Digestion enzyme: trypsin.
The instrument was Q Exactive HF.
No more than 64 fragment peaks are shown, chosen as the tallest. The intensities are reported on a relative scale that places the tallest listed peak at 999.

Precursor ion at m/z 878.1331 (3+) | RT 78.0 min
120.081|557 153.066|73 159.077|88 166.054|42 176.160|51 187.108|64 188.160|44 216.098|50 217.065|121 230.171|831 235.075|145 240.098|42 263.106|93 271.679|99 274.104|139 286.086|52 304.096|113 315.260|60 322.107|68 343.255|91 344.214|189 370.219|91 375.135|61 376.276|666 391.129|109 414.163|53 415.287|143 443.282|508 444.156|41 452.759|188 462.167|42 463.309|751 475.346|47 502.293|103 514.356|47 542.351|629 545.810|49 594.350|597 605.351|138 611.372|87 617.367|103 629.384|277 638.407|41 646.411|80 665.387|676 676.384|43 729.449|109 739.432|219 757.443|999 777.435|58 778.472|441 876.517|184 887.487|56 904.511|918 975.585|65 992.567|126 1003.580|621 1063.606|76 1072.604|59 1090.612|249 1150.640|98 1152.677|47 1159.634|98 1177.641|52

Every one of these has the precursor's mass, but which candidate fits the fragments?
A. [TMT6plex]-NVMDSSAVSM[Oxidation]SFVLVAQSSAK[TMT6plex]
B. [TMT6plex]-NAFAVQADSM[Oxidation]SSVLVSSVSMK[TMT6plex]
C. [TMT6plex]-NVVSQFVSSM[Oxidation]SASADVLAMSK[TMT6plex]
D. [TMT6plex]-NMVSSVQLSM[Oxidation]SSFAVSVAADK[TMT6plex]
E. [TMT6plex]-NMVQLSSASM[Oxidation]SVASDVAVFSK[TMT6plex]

It is C, [TMT6plex]-NVVSQFVSSM[Oxidation]SASADVLAMSK[TMT6plex].

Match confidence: very high
Peak annotations:
mz,ion
120.081,imm(F)
159.077,int. SA
187.108,int. VS
216.098,int. SQ
217.065,int. SM[Oxidation]-H2O
230.171,whole tag
235.075,int. SM[Oxidation]
274.104,int. SAD
304.096,int. SSM[Oxidation]-H2O
322.107,int. SSM[Oxidation]
344.214,b(1)
376.276,y(1)
415.287,a(2)
443.282,b(2)
463.309,y(2)
514.356,a(3)
542.351,b(3)
594.350,y(3)
611.372,b(4)-H2O
629.384,b(4)
665.387,y(4)
729.449,a(5)
739.432,b(5)-H2O
757.443,b(5)
778.472,y(5)
876.517,a(6)
887.487,b(6)-NH3
904.511,b(6)
975.585,a(7)
992.567,y(7)
1003.580,b(7)
1063.606,y(8)
1072.604,b(8)-H2O
1090.612,b(8)
1150.640,y(9)
1159.634,b(9)-H2O
1177.641,b(9)
Apparently also in the isolation window: [TMT6plex]-LFDATLTQYVK[TMT6plex], charge 2, m/z 879.02; its peaks: y(2) 475.346, b(3) 605.351, y(3) 638.407, b(4) 676.384, b(5) 777.435